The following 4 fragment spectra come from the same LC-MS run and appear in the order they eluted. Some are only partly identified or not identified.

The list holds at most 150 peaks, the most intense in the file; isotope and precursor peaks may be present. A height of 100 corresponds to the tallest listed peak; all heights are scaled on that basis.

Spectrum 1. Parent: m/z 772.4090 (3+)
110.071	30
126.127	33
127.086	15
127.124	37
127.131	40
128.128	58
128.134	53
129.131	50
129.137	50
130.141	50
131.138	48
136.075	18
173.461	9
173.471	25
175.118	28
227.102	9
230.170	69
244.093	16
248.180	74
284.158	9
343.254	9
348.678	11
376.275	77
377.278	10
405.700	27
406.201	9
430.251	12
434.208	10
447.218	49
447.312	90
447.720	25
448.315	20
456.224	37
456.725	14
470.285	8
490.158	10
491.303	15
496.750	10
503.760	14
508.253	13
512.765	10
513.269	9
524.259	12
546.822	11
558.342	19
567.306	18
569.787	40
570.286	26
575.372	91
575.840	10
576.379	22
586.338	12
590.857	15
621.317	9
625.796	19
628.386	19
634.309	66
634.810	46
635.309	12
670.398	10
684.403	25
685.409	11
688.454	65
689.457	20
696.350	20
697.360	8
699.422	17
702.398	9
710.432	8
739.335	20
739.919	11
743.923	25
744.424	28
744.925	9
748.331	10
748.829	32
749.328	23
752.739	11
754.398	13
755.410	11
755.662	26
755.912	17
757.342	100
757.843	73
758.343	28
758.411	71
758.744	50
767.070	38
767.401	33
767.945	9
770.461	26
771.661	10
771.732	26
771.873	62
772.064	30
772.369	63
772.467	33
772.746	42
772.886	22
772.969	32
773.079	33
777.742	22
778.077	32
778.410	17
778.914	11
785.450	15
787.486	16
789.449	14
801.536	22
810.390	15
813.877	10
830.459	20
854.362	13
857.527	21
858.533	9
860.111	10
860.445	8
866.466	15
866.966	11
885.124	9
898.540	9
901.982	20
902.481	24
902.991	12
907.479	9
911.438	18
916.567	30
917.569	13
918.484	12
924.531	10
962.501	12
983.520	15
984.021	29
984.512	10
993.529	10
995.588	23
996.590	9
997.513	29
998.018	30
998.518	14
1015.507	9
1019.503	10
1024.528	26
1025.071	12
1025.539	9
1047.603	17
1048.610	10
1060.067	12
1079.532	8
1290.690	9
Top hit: [TMT6plex]-AEHENTLNEMDLLQAK[TMT6plex] isolated at M+1
P(correct): 99%
Chemical formula: C93[13C]8H166N24[15N]2O33S
Matched intensity: 52%
Protein: Putative kinesin family protein (CTHT_0004430, G0RZW3)
Order not fixed by the main ion series: A1-E2
Ion assignments: 110.071 (immonium H), 126.127 (reporter), 127.124 (reporter), 127.131 (reporter), 128.128 (reporter), 128.134 (reporter), 129.131 (reporter), 129.137 (reporter), 130.141 (reporter), 131.138 (reporter), 230.170 (tag ion), 244.093 (int. EN), 284.158 (b3(2+)), 348.678 (b4(2+)), 376.275 (y1), 377.278 (y1+i), 405.700 (b5(2+)), 406.201 (b5(2+)+i), 430.251 (b2), 447.218 (b6-18(2+)), 447.312 (y2), 447.720 (b6-18(2+)+i), 448.315 (y2+i), 456.224 (b6(2+)), 456.725 (b6(2+)+i), 490.158 (int. NEMD), 503.760 (b7-18(2+)), 512.765 (b7(2+)), 513.269 (b7(2+)+i), 558.342 (y3-17), 567.306 (b3), 569.787 (b8(2+)), 570.286 (b8(2+)+i), 575.372 (y3), 576.379 (y3+i), 625.796 (b9-17(2+)), 634.309 (b9(2+)), 634.810 (b9(2+)+i), 635.309 (b9(2+)+2i), 688.454 (y4), 689.457 (y4+i), 696.350 (b4), 748.331 (b11-18(2+)), 748.829 (b11-17(2+)), 749.328 (b11-17(2+)+i), 757.342 (b11(2+)), 757.843 (b11(2+)+i), 758.343 (b11(2+)+2i), 801.536 (y5), 810.390 (b5), 813.877 (b12(2+)), 911.438 (b6), 916.567 (y6), 917.569 (y6+i), 1024.528 (b7), 1025.539 (b7+i), 1047.603 (y7), 1048.610 (y7+i), 1290.690 (y9)

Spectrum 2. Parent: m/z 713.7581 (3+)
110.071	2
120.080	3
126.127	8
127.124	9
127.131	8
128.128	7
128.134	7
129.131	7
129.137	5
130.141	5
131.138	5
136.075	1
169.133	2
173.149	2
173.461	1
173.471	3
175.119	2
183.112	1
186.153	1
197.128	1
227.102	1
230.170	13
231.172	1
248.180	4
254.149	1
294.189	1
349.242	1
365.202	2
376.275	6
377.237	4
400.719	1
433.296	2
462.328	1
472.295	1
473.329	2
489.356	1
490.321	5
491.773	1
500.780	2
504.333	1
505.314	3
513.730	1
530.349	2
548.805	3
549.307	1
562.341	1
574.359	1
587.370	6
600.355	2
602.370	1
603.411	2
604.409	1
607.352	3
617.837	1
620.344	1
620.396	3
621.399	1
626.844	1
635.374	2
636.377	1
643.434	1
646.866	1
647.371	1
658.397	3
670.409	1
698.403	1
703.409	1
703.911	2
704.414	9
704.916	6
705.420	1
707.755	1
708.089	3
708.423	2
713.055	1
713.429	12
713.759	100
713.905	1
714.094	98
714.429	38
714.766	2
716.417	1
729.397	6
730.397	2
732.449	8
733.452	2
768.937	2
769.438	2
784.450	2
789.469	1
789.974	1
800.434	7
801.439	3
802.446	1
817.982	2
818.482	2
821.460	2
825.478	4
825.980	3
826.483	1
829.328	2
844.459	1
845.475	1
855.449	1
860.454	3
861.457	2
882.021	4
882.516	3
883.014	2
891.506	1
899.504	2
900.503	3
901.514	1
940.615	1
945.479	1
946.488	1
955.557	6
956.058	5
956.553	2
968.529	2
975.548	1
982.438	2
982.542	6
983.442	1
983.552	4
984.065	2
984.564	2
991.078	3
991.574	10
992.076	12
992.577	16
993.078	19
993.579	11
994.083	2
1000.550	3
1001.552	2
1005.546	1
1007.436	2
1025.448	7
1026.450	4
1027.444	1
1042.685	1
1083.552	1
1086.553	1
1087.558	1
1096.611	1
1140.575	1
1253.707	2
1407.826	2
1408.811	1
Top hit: [TMT6plex]-FIIEPYLK[TMT6plex]D[Carbamidomethyl]EK[TMT6plex]
P(correct): 40%
Not ruled out: [TMT6plex]-FIIEPYLK[TMT6plex]DE[Carbamidomethyl]K[TMT6plex] (20%)
Same sequence; the site is what is uncertain.
Ion assignments (best match): 120.080 (immonium F), 126.127 (reporter), 127.124 (reporter), 127.131 (reporter), 128.128 (reporter), 128.134 (reporter), 129.131 (reporter), 129.137 (reporter), 130.141 (reporter), 131.138 (reporter), 136.075 (immonium Y), 230.170 (tag ion), 231.172 (tag ion+i), 349.242 (a1), 376.275 (y1), 377.237 (b1), 462.328 (a2), 490.321 (b2), 505.314 (y2), 574.359 (y5(2+)), 603.411 (b3), 604.409 (b3+i), 704.414 (y7(2+)), 704.916 (y7(2+)+i), 705.420 (y7(2+)+2i), 707.755 (p-18(3+)), 708.089 (p-17(3+)), 708.423 (p-17(3+)+i), 713.759 (p(3+)), 714.094 (p(3+)+i), 714.429 (p(3+)+2i), 714.766 (p(3+)+3i), 732.449 (b4), 733.452 (b4+i), 768.937 (y8(2+)), 769.438 (y8(2+)+i), 817.982 (b9(2+)), 818.482 (b9(2+)+i), 825.478 (y9(2+)), 825.980 (y9(2+)+i), 826.483 (y9(2+)+2i), 882.021 (y10(2+)), 882.516 (y10(2+)+i), 883.014 (y10(2+)+2i), 992.577 (b6), 993.579 (b6+i), 1407.826 (y7)

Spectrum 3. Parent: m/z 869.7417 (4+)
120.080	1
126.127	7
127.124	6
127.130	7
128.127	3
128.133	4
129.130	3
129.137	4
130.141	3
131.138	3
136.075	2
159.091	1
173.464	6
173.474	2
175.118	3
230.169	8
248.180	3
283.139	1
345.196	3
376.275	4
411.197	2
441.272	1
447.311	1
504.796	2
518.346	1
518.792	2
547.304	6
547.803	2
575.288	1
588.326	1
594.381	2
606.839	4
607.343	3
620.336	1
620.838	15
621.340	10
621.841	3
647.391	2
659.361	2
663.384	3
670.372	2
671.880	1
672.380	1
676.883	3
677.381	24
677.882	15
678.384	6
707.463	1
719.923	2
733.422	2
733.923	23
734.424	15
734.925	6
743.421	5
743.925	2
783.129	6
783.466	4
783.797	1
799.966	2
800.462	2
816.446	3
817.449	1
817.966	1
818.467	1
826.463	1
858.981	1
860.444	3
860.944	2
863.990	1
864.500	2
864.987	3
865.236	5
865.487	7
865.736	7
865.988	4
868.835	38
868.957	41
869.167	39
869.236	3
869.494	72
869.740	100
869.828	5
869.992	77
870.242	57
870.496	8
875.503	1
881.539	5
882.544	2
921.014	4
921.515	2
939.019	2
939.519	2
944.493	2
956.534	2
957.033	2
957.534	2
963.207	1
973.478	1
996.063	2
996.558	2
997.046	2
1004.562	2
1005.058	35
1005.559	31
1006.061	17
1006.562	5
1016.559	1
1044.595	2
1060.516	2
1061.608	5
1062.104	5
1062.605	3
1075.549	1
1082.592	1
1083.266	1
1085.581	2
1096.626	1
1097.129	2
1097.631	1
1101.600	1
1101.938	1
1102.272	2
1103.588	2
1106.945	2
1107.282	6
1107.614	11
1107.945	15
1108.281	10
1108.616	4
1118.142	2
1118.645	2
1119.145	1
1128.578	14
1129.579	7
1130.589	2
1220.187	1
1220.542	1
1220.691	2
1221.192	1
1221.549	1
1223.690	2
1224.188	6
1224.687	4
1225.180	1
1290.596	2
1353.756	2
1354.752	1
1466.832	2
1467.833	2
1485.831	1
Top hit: [TMT6plex]-DK[TMT6plex]GNYGFLLPANQIK[TMT6plex]PSGVEAWAGVR isolated at M+1
P(correct): 99%
Chemical formula: C151[13C]12H255N38[15N]3O42
Matched intensity: 72%
Protein: Carboxypeptidase M14A (CTHT_0018930, G0S2Y4)
Order not fixed by the main ion series: K2-Y5, P16-S17, G18-E20, W22-V25
Ion assignments: 120.080 (immonium F), 126.127 (reporter), 127.124 (reporter), 127.130 (reporter), 128.127 (reporter), 128.133 (reporter), 129.130 (reporter), 129.137 (reporter), 130.141 (reporter), 131.138 (reporter), 136.075 (immonium Y), 159.091 (immonium W), 175.118 (y1), 230.169 (tag ion), 283.139 (int. PAN), 345.196 (b1), 411.197 (int. PANQ), 518.792 (b5(2+)), 547.304 (b6(2+)), 547.803 (b6(2+)+i), 588.326 (y5), 620.838 (b7(2+)), 621.340 (b7(2+)+i), 621.841 (b7(2+)+2i), 659.361 (y6), 670.372 (y17(3+)), 677.381 (b8(2+)), 677.882 (b8(2+)+i), 678.384 (b8(2+)+2i), 733.923 (b9(2+)), 734.424 (b9(2+)+i), 734.925 (b9(2+)+2i), 743.421 (y12(2+)), 743.925 (y12(2+)+i), 783.129 (b15(3+)), 783.466 (b15(3+)+i), 783.797 (b15(3+)+2i), 799.966 (y13(2+)), 800.462 (y13(2+)+i), 817.966 (b11(2+)), 818.467 (b11(2+)+i), 863.990 (y14(2+)), 864.987 (p-18(4+)), 865.236 (p-17(4+)), 865.487 (p-17(4+)+i), 865.736 (p-17(4+)+2i), 865.988 (p-17(4+)+3i), 869.494 (p(4+)), 869.740 (p(4+)+i), 869.992 (p(4+)+2i), 870.242 (p(4+)+3i), 881.539 (int. PANQIK[TMT6plex]), 882.544 (int. PANQIK[TMT6plex]+i), 921.014 (y15(2+)), 921.515 (y15(2+)+i), 939.019 (b13(2+)), 939.519 (b13(2+)+i), 944.493 (y9), 956.534 (y16(2+)), 957.033 (y16(2+)+i), 957.534 (y16(2+)+2i), 963.207 (b21(3+)), 996.063 (y17-18(2+)), 996.558 (y17-18(2+)+i), 1005.058 (y17(2+)), 1005.559 (y17(2+)+i), 1006.061 (y17(2+)+2i), 1006.562 (y17(2+)+3i), 1061.608 (y18(2+)), 1062.104 (y18(2+)+i), 1062.605 (y18(2+)+2i), 1118.142 (y19(2+)), 1118.645 (y19(2+)+i), 1119.145 (y19(2+)+2i), 1128.578 (y11), 1129.579 (y11+i), 1130.589 (y11+2i), 1220.187 (y21(2+)), 1220.691 (y21(2+)+i), 1221.192 (y21(2+)+2i), 1353.756 (b8), 1354.752 (b8+i), 1466.832 (b9), 1467.833 (y12-18), 1485.831 (y12)

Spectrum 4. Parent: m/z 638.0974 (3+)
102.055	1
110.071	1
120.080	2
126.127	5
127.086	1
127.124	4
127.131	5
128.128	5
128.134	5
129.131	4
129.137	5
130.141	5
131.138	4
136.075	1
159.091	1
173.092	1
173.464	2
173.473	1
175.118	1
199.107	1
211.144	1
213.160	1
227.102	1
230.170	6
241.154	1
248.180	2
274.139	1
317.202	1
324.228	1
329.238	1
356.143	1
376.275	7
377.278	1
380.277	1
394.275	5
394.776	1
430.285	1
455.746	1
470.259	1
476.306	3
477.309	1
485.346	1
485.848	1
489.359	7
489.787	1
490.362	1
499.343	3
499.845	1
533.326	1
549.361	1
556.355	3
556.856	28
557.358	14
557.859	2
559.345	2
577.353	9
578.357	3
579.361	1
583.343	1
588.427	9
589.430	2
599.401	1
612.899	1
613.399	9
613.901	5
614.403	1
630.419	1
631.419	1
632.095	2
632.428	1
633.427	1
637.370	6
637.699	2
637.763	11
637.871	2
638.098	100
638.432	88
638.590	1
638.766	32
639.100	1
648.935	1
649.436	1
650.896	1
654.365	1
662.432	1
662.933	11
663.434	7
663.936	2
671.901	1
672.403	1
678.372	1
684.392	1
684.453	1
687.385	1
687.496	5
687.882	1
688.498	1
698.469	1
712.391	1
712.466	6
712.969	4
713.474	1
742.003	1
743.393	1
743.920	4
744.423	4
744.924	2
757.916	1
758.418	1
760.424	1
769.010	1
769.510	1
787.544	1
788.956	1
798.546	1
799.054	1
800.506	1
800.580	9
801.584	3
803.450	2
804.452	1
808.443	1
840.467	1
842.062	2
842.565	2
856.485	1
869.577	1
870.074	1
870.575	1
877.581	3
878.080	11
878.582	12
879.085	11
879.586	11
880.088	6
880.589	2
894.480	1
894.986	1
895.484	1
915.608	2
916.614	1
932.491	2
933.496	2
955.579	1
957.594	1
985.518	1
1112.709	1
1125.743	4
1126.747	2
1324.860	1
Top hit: [TMT6plex]-SLK[TMT6plex]PIDIVVLK[TMT6plex]
P(correct): 99%
Chemical formula: C82[13C]12H165N16[15N]3O21
Matched intensity: 71%
Protein: Putative GTP binding protein (CTHT_0001700, G0RZ49)
Order not fixed by the main ion series: P4-I5
Ion assignments: 126.127 (reporter), 127.124 (reporter), 127.131 (reporter), 128.128 (reporter), 128.134 (reporter), 129.131 (reporter), 129.137 (reporter), 130.141 (reporter), 131.138 (reporter), 211.144 (int. PI), 213.160 (int. IV), 230.170 (tag ion), 317.202 (b1), 376.275 (y1), 377.278 (y1+i), 394.275 (b3(2+)), 394.776 (b3(2+)+i), 430.285 (b2), 489.359 (y2), 490.362 (y2+i), 499.343 (b5(2+)), 499.845 (b5(2+)+i), 556.856 (b6(2+)), 557.358 (b6(2+)+i), 557.859 (b6(2+)+2i), 588.427 (y3), 589.430 (y3+i), 613.399 (b7(2+)), 613.901 (b7(2+)+i), 614.403 (b7(2+)+2i), 632.095 (p-18(3+)), 632.428 (p-18(3+)+i), 638.098 (p(3+)), 638.432 (p(3+)+i), 638.766 (p(3+)+2i), 639.100 (p(3+)+3i), 662.933 (b8(2+)), 663.434 (b8(2+)+i), 663.936 (b8(2+)+2i), 687.496 (y4), 688.498 (y4+i), 712.466 (b9(2+)), 712.969 (b9(2+)+i), 713.474 (b9(2+)+2i), 742.003 (y9(2+)), 769.010 (b10(2+)), 769.510 (b10(2+)+i), 787.544 (b3), 798.546 (y10(2+)), 799.054 (y10(2+)+i), 800.580 (y5), 801.584 (y5+i), 915.608 (y6), 916.614 (y6+i), 1112.709 (b6), 1125.743 (y8), 1126.747 (y8+i), 1324.860 (b8)

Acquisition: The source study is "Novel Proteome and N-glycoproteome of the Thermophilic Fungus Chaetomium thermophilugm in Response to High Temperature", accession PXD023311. Species: Thermochaetoides thermophila. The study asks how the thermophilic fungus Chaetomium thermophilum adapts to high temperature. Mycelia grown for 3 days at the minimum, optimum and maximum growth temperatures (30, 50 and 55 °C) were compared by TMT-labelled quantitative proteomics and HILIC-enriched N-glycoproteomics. Sample conditions: strain: CGMCC 3.17990; material: mycelium; medium: CCM medium; time: 3 days growth; temperature: 30, 50 and 55 °C mixed in one TMT set; fraction: 8. Digestion protease: trypsin. Spectra from Q Exactive Plus, fragmentation method HCD.